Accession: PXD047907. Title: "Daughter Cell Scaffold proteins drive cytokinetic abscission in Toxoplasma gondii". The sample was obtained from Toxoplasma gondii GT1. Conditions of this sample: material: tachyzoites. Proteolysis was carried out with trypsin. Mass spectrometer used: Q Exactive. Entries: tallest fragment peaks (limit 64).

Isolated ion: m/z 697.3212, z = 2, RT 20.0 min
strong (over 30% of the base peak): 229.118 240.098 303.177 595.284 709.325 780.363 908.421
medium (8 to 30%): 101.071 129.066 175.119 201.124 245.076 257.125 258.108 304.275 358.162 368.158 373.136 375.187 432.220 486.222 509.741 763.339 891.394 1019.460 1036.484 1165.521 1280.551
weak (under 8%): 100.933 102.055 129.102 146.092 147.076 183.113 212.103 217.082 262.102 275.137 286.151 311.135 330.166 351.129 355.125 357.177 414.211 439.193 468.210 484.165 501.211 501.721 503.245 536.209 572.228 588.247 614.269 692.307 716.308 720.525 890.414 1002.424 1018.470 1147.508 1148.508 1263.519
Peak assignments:
175.119,y1
303.177,y2
432.220,y3
595.284,y4
709.325,y5
780.363,y6
908.421,y7
1036.484,y8
1165.521,y9
1280.551,y10
229.118,b2
358.162,b3
486.222,b4
286.151,y2-NH3
414.211,y3-H2O
763.339,y6-NH3
890.414,y7-H2O
891.394,y7-NH3
1018.470,y8-H2O
1019.460,y8-NH3
509.741,y8-H2O²⁺
1147.508,y9-H2O
1263.519,y10-NH3
468.210,b4-H2O
201.124,a2
330.166,a3
217.082,DE-CO internal
240.098,EQ-H2O internal
245.076,DE internal
257.125,QQ internal
258.108,EQ internal
355.125,DEQ-H2O internal
373.136,DEQ internal
101.071,imm Q
102.055,imm E
Leading candidate: IDEQQANYEQR
Reliability: near certain, 99%
Alternative assignments: none
Mass error: +0.6 ppm | Bond coverage: 10 of 10 | Precursor neutral mass: 1392.628 Da